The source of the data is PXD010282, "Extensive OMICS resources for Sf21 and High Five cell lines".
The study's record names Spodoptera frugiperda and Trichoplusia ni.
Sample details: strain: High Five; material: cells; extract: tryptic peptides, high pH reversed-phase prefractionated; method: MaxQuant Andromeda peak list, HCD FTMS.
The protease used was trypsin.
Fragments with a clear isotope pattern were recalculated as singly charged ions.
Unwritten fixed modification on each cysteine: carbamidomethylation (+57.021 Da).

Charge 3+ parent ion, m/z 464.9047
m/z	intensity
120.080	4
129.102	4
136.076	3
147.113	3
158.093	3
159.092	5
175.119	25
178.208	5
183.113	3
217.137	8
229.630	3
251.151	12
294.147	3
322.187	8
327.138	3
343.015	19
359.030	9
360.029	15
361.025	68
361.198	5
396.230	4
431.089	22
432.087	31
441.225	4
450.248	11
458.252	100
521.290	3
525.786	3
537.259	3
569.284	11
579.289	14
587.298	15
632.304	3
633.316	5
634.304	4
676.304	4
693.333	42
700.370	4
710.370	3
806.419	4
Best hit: LHAQENIEPWR [very high, 99%]
Molecular formula: C62H93N19O18
Precursor mass error: -1.7 ppm
Share of listed intensity explained: 55%
Bonds covered: 9 of 10
Explained peaks:
- 175.119: y1
- 361.198: y2
- 458.252: y3
- 229.630: y3++
- 587.298: y4
- 294.147: y4++
- 700.370: y5
- 251.151: b2
- 322.187: b3
- 450.248: b4
- 579.289: b5
- 693.333: b6
- 806.419: b7
- 158.093: y1-NH3
- 441.225: y3-NH3
- 569.284: y4-H2O
- 676.304: b6-NH3
- 159.092: immonium W